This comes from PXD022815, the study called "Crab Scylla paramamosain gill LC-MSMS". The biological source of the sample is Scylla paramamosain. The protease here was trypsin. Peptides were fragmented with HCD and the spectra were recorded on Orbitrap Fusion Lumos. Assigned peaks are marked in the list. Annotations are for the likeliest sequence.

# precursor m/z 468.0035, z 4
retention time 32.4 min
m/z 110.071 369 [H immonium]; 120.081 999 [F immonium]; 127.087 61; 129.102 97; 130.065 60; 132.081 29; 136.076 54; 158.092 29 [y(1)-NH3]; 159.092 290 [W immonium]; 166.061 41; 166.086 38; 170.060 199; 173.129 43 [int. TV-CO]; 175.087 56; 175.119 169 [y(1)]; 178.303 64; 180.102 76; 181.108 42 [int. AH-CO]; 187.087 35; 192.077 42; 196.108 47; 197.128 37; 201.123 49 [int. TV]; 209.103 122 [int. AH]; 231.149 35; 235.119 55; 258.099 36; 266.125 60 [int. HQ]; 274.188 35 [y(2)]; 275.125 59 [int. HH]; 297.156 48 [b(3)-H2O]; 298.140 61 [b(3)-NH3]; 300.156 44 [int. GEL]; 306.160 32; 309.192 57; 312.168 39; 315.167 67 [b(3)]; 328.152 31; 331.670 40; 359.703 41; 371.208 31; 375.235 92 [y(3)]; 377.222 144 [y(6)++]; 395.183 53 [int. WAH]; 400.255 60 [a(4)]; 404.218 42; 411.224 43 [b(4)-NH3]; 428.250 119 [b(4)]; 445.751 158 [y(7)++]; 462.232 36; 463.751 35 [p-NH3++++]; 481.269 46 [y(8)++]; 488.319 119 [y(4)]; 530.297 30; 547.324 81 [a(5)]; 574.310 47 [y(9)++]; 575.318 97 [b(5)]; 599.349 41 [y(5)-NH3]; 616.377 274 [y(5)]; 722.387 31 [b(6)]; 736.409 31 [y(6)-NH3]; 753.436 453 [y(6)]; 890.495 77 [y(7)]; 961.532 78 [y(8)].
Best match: KGELFFWAHHQLTVR, very strong
Elemental formula: C89H129N25O20; Mass error: +0.2 ppm; Backbone bonds with an ion: 12 of 14; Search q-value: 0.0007; Measured neutral mass: 1867.985 Da